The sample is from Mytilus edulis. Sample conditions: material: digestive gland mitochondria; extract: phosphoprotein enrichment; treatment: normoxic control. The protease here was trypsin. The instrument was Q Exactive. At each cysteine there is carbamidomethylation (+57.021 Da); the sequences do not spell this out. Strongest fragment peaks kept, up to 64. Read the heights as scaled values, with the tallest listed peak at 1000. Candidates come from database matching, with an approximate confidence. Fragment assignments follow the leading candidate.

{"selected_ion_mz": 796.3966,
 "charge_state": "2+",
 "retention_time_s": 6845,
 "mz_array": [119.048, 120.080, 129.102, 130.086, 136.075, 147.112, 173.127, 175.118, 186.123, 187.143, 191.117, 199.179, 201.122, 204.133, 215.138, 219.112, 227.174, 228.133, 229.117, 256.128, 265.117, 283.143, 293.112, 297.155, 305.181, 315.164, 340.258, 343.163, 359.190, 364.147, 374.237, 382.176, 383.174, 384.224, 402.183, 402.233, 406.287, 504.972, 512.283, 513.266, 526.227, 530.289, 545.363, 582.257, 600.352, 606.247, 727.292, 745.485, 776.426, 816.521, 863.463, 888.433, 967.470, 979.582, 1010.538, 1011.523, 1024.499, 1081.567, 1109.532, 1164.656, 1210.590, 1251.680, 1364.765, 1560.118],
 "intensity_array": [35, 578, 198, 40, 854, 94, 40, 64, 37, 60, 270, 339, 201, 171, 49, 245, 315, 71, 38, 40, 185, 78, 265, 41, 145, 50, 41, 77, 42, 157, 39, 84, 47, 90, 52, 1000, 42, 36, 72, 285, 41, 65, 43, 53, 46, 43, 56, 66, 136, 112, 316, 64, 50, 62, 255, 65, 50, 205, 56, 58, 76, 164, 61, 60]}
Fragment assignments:
- 147.112: y1
- 204.133: y2
- 305.181: y3
- 402.233: y4
- 530.289: y5
- 776.426: y7
- 863.463: y8
- 1010.538: y9
- 1081.567: y10
- 1210.590: y11
- 219.112: b2
- 382.176: b3
- 582.257: b5
- 129.102: y1-H2O
- 130.086: y1-NH3
- 186.123: y2-H2O
- 384.224: y4-H2O
- 512.283: y5-H2O
- 513.266: y5-NH3
- 191.117: a2
- 228.133: internal VQ
- 256.128: internal PTG
- 265.117: internal YE-CO
- 293.112: internal YE
- 364.147: internal YEA
- 120.080: imm. F
- 136.075: imm. Y
Match: AFYEAFSFVQPTGK [confident]
Molecular formula: C77H106N16O21 | Calculated mass: 1590.7718 Da | Bonds covered: 11 of 13 | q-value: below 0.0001 | Species: Mytilus edulis